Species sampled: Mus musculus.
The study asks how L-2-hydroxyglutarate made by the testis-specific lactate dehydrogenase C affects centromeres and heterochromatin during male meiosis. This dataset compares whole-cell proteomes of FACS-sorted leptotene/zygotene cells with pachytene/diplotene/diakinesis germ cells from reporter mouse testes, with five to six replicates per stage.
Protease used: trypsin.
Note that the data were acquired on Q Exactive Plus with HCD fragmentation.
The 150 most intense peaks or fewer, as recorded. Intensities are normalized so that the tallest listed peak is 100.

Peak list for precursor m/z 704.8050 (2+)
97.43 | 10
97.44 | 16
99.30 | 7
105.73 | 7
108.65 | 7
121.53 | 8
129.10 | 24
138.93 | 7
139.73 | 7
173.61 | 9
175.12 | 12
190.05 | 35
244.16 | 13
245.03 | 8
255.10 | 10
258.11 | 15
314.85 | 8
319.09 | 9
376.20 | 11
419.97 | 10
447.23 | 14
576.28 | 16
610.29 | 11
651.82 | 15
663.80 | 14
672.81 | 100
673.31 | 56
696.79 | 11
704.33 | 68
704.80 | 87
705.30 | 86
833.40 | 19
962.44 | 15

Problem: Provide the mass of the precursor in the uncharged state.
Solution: 1407.595 Da, obtained as 2 × (m/z − 1.00728).

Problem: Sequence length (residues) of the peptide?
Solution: Residues: 11.

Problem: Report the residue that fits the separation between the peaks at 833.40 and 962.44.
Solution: It works out to 129.04, which fits glutamate (E) (residue mass 129.04).

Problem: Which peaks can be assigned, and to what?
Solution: [(175.12, "y1"), (376.20, "y3"), (447.23, "y4"), (576.28, "y5"), (833.40, "y7"), (962.44, "y8"), (610.29, "y10(2+)"), (190.05, "b1"), (255.10, "b2-CH4SO"), (672.81, "precursor-CH4SO(2+)"), (673.31, "precursor-CH4SO(2+) iso1")]

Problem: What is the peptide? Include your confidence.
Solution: [+42.0106]-M[+15.9949]EQEKEEANSR
How sure: 99%

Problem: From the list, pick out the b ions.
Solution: b1.

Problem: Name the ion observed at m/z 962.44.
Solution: The peak at m/z 962.44 comes from y8, that is, the last 8 residues (EKEEANSR), charge 1+.

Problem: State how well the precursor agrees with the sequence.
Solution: By calculation the m/z is 704.8041, which means an error of +1.3 ppm.

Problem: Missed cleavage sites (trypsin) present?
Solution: Missed after K5; count 1.